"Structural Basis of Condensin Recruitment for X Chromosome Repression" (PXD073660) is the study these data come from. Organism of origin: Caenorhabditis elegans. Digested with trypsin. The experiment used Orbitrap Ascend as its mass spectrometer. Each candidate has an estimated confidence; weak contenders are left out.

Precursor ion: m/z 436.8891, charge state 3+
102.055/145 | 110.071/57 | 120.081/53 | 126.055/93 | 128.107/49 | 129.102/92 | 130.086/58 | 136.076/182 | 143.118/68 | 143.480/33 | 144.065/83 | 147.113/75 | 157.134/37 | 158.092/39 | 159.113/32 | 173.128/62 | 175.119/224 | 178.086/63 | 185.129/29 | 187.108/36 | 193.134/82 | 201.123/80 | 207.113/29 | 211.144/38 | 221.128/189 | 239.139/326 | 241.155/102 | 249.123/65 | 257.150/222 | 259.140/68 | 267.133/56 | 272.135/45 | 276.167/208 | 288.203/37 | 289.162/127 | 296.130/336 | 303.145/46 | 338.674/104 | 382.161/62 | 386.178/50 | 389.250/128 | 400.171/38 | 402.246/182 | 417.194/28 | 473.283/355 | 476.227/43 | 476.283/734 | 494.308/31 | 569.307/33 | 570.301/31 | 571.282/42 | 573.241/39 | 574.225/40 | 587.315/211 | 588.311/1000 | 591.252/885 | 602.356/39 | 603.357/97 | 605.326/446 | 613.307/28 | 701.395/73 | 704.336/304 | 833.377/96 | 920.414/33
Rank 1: (ac)-YRNDLESLTR (fair)
Observed mass: 1307.645 Da
Labelled peaks: 591.25 b_4, 476.28 y_4, 605.33 y_5, 296.13 b_4++, 704.34 b_5, 175.12 y_1, 587.32 y_5-H2O, 276.17 y_2, 136.08 imm Y, 102.06 imm E, 389.25 y_3, 833.38 b_6, 201.12 int. SL, 259.14 y_2-NH3, 178.09 a_1, 173.13 int. SL-CO, 386.18 int. RND, 476.23 b_3, 574.23 b_4-NH3, 573.24 b_4-H2O, 158.09 y_1-NH3, 920.41 b_7, 417.19 b_6++